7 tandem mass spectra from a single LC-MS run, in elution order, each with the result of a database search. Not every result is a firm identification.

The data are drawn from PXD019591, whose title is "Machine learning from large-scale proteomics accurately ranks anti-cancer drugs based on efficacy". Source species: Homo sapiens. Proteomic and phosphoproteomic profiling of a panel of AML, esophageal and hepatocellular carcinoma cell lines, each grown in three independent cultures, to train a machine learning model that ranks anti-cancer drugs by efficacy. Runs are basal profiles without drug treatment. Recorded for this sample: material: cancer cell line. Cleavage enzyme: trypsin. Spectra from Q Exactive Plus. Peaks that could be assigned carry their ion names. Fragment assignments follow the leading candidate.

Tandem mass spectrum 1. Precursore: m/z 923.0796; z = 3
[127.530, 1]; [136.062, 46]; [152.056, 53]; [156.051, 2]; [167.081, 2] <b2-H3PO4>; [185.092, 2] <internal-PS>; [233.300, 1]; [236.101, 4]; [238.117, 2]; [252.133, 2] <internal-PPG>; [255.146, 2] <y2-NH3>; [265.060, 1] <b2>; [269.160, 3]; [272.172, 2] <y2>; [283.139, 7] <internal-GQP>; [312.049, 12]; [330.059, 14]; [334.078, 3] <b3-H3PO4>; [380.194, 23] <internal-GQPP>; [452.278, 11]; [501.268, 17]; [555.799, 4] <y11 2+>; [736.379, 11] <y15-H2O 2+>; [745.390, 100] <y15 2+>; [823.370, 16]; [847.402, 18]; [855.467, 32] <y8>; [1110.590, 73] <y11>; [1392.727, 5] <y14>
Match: S(+79.97)PS(+79.97)PPTQHTGQPPGQPSAPSQLSAPR (prob. 0.70) / SPS(+79.97)PPTQHT(+79.97)GQPPGQPSAPSQLSAPR (prob. 0.05)

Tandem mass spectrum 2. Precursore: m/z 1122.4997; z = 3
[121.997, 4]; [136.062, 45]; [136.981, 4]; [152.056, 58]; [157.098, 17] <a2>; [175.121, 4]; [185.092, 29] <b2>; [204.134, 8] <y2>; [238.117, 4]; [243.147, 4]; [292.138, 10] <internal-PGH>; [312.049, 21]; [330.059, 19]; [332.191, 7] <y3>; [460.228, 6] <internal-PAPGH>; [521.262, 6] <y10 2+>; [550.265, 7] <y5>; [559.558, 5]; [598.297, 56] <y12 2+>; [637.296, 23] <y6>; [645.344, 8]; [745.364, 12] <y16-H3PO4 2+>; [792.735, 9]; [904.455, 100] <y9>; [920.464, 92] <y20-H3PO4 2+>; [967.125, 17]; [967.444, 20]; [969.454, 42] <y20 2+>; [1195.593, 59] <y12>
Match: (+42.01)-AAPSPSGGGGSGGGSGSGTPGPVGS(+79.97)PAPGHPAVSSMQGK (prob. 0.90)
Mods: acetylation on the N-terminus and phosphorylation on S25
Species: Homo sapiens

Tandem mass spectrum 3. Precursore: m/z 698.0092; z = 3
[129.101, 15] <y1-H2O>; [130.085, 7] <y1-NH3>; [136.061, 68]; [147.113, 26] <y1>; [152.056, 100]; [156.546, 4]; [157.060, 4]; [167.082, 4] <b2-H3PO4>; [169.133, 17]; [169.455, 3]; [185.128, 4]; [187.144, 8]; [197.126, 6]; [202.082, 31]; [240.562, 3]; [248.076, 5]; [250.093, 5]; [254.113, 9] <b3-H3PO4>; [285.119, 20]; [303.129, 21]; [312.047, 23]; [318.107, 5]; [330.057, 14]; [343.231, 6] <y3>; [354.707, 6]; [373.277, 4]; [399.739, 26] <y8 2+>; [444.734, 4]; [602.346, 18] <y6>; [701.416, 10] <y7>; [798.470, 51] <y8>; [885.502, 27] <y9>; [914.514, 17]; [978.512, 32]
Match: S(+79.97)PSGPVKS(+79.97)PPLSPVGTTPVK (prob. 0.80)

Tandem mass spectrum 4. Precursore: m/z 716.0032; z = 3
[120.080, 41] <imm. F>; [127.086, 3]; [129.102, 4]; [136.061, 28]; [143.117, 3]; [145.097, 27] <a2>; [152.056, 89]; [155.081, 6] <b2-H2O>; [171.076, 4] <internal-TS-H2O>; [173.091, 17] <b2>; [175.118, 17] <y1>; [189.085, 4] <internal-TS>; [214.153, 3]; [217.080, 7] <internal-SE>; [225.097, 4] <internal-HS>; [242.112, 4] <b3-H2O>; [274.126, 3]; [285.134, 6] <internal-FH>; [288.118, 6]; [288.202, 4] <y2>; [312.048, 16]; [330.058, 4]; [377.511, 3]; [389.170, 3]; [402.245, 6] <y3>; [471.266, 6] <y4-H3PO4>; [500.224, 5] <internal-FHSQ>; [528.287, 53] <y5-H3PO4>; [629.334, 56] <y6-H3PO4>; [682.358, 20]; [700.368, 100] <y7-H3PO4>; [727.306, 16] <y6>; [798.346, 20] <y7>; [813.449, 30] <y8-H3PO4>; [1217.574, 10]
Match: ATSEIFHSQSFLATGS(+79.97)NLR (prob. 0.99)
Mods: phosphorylation on S16
Species: Homo sapiens

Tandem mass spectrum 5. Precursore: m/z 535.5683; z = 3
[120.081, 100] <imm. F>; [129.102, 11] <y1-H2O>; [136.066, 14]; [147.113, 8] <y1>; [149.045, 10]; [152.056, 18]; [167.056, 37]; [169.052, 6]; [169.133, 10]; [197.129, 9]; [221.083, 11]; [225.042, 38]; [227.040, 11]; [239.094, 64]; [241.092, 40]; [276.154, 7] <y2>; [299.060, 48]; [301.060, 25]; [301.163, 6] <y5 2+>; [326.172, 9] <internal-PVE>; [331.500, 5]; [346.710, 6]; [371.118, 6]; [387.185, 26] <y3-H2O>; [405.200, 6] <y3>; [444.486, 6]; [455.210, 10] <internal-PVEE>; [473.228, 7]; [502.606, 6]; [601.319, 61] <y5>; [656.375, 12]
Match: VDS(+79.97)TTC(+57.02)LFPVEEK (prob. 0.45) / VDST(+79.97)TC(+57.02)LFPVEEK (prob. 0.25) / VDSTT(+79.97)C(+57.02)LFPVEEK (prob. 0.20)
Species: Homo sapiens

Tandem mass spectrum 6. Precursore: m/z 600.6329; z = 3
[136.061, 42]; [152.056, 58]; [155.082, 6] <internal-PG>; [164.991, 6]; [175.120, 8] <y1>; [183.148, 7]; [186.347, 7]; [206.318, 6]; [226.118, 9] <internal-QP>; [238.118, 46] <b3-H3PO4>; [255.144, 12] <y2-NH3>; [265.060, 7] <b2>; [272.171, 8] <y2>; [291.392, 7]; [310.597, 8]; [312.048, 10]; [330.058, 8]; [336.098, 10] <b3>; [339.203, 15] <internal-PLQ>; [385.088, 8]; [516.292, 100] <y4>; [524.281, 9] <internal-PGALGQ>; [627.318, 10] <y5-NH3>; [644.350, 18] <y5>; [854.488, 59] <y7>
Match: S(+79.97)PAPGALGQSPLQPFPR (prob. 0.80) / SPAPGALGQS(+79.97)PLQPFPR (prob. 0.10)
Species: Homo sapiens

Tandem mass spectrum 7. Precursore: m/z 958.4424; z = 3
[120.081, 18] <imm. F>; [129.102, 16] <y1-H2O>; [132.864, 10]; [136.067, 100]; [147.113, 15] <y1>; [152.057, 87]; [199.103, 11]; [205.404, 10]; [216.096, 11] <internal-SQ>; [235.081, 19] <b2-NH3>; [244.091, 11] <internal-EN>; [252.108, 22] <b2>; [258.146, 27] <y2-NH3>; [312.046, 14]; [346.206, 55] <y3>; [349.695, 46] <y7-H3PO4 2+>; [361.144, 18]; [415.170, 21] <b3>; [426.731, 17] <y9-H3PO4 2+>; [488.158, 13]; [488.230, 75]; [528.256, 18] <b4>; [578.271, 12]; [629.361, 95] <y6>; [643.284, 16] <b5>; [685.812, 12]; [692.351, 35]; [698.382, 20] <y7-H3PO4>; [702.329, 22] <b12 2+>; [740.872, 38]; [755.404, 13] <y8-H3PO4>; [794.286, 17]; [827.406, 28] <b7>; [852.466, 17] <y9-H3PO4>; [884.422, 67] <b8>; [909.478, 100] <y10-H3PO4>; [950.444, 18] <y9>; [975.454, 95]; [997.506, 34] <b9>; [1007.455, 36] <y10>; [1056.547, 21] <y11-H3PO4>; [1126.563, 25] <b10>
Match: NHYLDLAGIENYTSQFGPGS(+79.97)PSVAQK (prob. 0.99)
Mods: phosphorylation on S20
Species: Homo sapiens